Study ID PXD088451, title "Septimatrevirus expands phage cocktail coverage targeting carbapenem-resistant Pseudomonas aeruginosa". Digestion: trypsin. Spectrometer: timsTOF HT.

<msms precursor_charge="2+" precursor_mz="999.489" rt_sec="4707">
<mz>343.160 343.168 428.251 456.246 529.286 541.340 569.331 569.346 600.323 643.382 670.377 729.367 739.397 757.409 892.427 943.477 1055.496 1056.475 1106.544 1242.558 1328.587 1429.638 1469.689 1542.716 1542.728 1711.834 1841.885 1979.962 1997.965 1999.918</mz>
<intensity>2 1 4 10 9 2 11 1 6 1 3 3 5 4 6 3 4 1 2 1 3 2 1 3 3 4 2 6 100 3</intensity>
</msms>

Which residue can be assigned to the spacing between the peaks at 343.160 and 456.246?
That is a gap of 113.086, so it matches leucine or isoleucine (L/I) (residue mass 113.084).

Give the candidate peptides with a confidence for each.
GVEGIITSN[+0.9840]AYYEAPWAR [95%]

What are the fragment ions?
343.160 (b4), 428.251 (a5), 456.246 (b5), 529.286 (y4), 569.331 (b6), 600.323 (y5), 670.377 (b7), 729.367 (y6), 739.397 (b8-H2O), 757.409 (b8), 892.427 (y7), 943.477 (b10), 1055.496 (y8), 1106.544 (b11), 1328.587 (y11), 1429.638 (y12), 1469.689 (b14), 1542.728 (y13), 1841.885 (y16), 1997.965 (prec)

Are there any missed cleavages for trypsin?
Zero.

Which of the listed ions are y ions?
y4, y5, y6, y7, y8, y11, y12, y13 and y16.